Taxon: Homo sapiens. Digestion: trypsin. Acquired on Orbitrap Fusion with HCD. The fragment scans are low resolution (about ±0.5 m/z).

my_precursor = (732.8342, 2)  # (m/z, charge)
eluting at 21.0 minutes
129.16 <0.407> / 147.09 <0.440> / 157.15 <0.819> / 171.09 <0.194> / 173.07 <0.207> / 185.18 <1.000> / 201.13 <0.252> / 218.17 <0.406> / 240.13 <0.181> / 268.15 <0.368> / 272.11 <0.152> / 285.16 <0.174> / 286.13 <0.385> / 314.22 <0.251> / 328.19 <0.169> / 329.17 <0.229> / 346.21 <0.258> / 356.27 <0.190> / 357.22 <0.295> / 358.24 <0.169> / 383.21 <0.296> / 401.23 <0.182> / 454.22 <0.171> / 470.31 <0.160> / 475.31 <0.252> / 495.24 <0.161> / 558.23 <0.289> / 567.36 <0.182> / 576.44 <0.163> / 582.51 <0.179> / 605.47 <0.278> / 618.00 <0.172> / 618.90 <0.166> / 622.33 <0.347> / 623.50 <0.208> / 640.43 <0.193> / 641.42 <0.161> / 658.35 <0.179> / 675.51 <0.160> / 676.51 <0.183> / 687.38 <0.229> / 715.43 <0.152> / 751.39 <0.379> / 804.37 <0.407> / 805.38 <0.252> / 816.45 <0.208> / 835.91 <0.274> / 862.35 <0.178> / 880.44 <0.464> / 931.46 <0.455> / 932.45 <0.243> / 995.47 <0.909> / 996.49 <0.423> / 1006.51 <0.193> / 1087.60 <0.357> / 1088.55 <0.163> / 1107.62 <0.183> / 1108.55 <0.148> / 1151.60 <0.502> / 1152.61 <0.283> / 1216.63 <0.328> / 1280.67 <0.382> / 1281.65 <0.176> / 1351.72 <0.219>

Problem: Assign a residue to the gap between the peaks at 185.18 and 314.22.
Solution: For a gap of 129.04, the match is glutamate (E), with residue mass 129.04.

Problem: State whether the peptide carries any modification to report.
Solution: Reportable modification: yes; formylation on K4 and oxidation on M8.

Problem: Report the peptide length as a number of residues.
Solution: It has 12 residues.

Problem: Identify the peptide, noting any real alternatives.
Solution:
1. LAEK[+27.9949]DEEM[+15.9949]EQAK: fairly high, 90%

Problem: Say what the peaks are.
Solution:
- 129.16: y1-H2O+
- 147.09: y1+
- 157.15: a2+
- 185.18: b2+
- 201.13: y2-NH3+
- 218.17: y2+
- 286.13: a3+
- 314.22: b3+
- 328.19: y3-H2O+
- 329.17: y3-NH3+
- 346.21: y3+
- 470.31: b4+
- 475.31: y4+
- 567.36: b5-H2O+
- 576.44: y9++
- 622.33: y5+
- 676.51: y11++
- 751.39: y6+
- 880.44: y7+
- 995.47: y8+
- 996.49: y8+ iso1
- 1151.60: y9+
- 1152.61: y9+ iso1
- 1280.67: y10+
- 1281.65: y10+ iso1
- 1351.72: y11+

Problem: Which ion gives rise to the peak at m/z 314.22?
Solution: Ion b3+ is the peak at m/z 314.22: the first 3 residues (LAE), charge 1+.

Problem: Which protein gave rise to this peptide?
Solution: Myosin-6 (MYH6, P13533), residues 1578 to 1589; it is shared, with other genes numbering 1.

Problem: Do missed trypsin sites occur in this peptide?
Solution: No, none.